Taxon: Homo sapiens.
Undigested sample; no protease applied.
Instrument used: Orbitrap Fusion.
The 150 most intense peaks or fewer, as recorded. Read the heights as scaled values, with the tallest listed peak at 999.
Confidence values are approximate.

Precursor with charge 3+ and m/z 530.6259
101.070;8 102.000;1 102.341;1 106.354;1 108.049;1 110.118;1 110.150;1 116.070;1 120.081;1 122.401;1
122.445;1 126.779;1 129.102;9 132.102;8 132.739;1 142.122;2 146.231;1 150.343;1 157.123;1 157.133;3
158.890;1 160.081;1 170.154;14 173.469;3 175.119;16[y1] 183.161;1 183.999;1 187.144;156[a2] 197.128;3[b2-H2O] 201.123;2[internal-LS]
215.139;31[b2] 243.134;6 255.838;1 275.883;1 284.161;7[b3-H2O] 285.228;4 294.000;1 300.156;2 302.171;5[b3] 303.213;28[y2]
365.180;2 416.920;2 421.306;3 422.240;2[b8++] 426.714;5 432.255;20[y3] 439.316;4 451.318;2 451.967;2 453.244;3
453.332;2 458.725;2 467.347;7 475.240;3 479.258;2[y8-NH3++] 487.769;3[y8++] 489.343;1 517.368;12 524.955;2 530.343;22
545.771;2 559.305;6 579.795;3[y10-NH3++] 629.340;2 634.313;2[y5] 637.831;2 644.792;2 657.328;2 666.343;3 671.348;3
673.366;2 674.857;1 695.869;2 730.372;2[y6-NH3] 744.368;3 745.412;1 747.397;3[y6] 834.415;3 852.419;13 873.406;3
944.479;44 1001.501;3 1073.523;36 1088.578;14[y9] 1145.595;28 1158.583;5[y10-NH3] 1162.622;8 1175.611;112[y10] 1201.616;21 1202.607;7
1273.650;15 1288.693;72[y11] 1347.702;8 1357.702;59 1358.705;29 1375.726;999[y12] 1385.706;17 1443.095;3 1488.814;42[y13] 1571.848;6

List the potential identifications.
#1 TLSISNARISDEKR, 99%

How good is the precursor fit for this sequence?
A theoretical m/z of 530.6250 puts the error at +1.6 ppm.

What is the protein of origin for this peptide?
CD166 antigen (ALCAM, Q13740), residues 97 to 110.